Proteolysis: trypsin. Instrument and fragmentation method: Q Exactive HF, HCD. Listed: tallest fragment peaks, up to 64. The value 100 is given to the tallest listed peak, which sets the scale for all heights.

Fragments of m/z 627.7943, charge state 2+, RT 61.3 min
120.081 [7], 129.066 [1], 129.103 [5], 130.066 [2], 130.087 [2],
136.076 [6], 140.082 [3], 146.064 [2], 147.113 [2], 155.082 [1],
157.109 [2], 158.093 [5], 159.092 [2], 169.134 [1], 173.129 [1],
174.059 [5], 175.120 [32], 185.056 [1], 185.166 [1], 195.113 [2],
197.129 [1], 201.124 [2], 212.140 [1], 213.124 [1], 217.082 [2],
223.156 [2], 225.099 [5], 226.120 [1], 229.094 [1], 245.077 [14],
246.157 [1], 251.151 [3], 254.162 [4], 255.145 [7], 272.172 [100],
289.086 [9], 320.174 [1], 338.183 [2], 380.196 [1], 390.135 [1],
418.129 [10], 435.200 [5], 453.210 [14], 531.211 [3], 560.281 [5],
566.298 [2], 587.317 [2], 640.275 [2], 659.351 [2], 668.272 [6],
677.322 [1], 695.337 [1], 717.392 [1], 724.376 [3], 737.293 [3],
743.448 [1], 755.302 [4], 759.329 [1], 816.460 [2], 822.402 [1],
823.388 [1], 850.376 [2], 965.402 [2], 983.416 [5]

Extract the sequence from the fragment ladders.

The precursor, m/z 627.7943 with charge state 2+, has neutral mass 1253.574 Da.

The y-ion series, read from the C-terminus, with a start of 19.018 (water plus a proton):
y1 175.120: +156.102 = R
y2 272.172: +97.052 = P
y? 587.317: +315.145 = a gap that this step does not resolve
y? 724.376: +137.059 = H
What remains between the final y ion and the whole peptide (MH+)? 530.21 = a gap that this step does not resolve

Start at 1.007 (a proton) and follow the b series from the N-terminus:
b1 174.059: +173.052 = M with the terminal +42.01
b2 289.086: +115.027 = D
b3 418.129: +129.043 = E
b4 531.211: +113.082 = L/I
b5 668.272: +137.061 = H
b6 755.302: +87.030 = S
b8 983.416: +228.114 = a mass that would fit D + L/I, or E + V
What remains between the final b ion and the whole peptide (MH+, less water)? 253.15 = a mass that would fit P + R

Putting the steps together: (+42.01)-MDELHS<228.114>PR. This is not a full sequence. Leu and Ile weigh the same, so both are written L.

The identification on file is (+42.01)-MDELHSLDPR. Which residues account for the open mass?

The gap of 228.114 is LD, calculated 228.111.
The peptide's calculated mass is 1253.571 Da.

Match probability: 99%
Explained peaks: [(272.172, "y2"), (175.120, "y1"), (245.077, "internal DE"), (453.210, "internal HSLD"), (418.129, "b3"), (289.086, "b2"), (255.145, "y2-17"), (668.272, "b5"), (174.059, "b1"), (225.099, "internal HS"), (983.416, "b8"), (158.093, "y1-17"), (755.302, "b6"), (254.162, "y2-18"), (251.151, "internal LH"), (737.293, "b6-18"), (531.211, "b4"), (724.376, "y6"), (640.275, "a5"), (201.124, "internal SL"), (146.064, "a1"), (965.402, "b8-18"), (338.183, "internal LHS"), (850.376, "b7-18"), (217.082, "internal DE-28"), (223.156, "internal LH-28"), (587.317, "y5"), (157.109, "y1-18"), (173.129, "internal SL-28"), (320.174, "internal LHS-18"), (390.135, "a3"), (380.196, "internal ELH")]